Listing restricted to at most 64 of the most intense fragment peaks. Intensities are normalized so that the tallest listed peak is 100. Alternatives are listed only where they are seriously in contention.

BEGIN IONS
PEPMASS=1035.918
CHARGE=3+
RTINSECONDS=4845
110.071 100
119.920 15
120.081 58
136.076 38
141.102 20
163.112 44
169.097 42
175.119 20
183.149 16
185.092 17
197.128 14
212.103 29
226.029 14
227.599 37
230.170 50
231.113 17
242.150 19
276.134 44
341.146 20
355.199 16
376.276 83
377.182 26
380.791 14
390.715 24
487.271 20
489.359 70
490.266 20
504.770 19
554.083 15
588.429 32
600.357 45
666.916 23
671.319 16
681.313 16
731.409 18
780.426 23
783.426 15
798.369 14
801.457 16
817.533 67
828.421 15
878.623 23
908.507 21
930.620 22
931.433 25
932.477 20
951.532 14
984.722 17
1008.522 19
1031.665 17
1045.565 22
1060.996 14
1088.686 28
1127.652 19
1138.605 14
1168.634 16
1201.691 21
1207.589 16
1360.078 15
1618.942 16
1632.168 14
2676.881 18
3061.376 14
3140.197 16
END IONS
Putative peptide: TFQLQLLSPSSSVVPAFNTGTITQVIK(+229.16)
Certainty: 90%
Modifications: a TMT 6/10/11-plex tag on K27 | Chemical formula: C139[13C]4H234N33[15N]O42 | Calculated monoisotopic mass: 3104.7324 Da | Intensity explained: 33% | Cleavages seen: 11 of 26 | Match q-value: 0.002 | From protein: AP-1 complex subunit gamma-1 (Ap1g1, P22892) | Protein's organism: Mus musculus | Observed mass: 3104.732 Da | Residues whose order the peaks leave open: T1-Q3, Q5-L6, L7-V14, P15-T19, T23-Q24
Annotation:
imm F	120.081
cleaved tag	230.170
b2-H2O	231.113
y1	376.276
b3	377.182
y2	489.359
b4	490.266
y3	588.429
b6	731.409
y13-NH3++	801.457
y5	817.533
y6	930.620
y7	1031.665
y8	1088.686
y13	1618.942

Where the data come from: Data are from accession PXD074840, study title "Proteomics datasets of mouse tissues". Biological source: Mus musculus. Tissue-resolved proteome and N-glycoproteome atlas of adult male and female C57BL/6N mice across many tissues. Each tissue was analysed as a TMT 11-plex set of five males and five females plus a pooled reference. Sample conditions: strain: C57BL/6N; sex: male and female mixed in TMT set. Proteins were subjected to digestion with trypsin. Acquisition details: instrument Orbitrap Exploris 240, fragmentation HCD.